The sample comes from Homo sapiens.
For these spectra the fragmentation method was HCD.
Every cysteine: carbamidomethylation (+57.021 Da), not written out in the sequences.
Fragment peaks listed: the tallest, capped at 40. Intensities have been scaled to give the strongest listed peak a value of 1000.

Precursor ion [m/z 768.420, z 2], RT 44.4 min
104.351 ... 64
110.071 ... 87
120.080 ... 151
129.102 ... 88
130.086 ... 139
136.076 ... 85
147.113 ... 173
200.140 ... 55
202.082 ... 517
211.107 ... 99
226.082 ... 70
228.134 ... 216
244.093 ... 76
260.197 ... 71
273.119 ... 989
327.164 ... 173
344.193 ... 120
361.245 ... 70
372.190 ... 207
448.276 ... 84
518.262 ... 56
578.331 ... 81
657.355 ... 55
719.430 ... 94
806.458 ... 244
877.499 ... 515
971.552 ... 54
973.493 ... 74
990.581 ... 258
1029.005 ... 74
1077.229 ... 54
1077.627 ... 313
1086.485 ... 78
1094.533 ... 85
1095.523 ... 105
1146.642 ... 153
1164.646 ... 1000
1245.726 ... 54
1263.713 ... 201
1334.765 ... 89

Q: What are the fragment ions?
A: y1 +K at 147.113, y3 +LT at 361.245, y4 +S at 448.276, y7 +TGL at 719.430, y8 +S at 806.458, y9 +A at 877.499, y10 +L at 990.581, y12 +SS at 1164.646, y13 +V at 1263.713, y14 +A at 1334.765, b2 +SN at 202.082, b3 +A at 273.119, b4 +V at 372.190, y1-H2O at 129.102, y1-NH3 at 130.086, y12-H2O at 1146.642, a4 at 344.193

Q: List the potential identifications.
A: SNAVSSLASTGLSLTK (98%)

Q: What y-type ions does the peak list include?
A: y1, y3, y4, y7, y8, y9, y10, y12, y13 and y14.

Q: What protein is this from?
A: Phosphatidylinositol-binding clathrin assembly protein (PICALM, Q13492), residues 303 to 318.

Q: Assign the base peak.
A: That peak, m/z 1164.646, is y12: the last 12 residues (SSLASTGLSLTK), charge 1+.

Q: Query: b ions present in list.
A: b2, b3 and b4.